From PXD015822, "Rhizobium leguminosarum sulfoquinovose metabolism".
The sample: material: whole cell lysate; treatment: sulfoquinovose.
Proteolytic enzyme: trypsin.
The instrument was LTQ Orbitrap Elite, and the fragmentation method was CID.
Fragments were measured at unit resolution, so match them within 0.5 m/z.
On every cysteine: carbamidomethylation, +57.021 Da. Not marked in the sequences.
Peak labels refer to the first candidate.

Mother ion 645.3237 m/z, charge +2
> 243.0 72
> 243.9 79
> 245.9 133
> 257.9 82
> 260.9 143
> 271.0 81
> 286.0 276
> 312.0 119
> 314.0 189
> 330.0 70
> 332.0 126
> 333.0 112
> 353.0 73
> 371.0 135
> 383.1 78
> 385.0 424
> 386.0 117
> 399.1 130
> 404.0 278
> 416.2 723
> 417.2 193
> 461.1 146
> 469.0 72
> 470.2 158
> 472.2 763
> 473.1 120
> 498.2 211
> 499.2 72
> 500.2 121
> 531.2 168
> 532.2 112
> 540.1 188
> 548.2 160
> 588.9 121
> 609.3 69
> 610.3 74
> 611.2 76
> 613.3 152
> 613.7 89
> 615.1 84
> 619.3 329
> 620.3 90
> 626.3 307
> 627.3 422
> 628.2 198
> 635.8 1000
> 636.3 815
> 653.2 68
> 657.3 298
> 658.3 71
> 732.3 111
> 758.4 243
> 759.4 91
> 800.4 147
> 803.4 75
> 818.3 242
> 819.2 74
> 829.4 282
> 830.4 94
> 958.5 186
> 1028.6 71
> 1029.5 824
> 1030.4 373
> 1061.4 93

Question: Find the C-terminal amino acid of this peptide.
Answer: The residue is lysine (K).

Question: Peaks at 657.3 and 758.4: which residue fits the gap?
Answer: The gap comes to 101.1. The residue that fits is threonine (T), residue mass 101.0.

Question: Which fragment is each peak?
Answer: y4 472.2 | y6 657.3 | y7 758.4 | y8 829.4 | y9 958.5 | y10 1029.5 | y11++ 588.9 | b3 332.0 | b4 461.1 | b5 532.2 | b8 818.3 | b10 1028.6 | b2-H2O 243.0 | b3-H2O 314.0 | b8-H2O 800.4 | precursor-H2O++ 636.3 | y4 isotope 473.1 | y6 isotope 658.3 | y7 isotope 759.4 | b8 isotope 819.2 | y8 isotope 830.4 | y10 isotope 1030.4

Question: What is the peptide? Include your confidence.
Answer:
#1 IM[Oxidation]AEATGQPLDK [0.99]

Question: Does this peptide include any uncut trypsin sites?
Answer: It has none.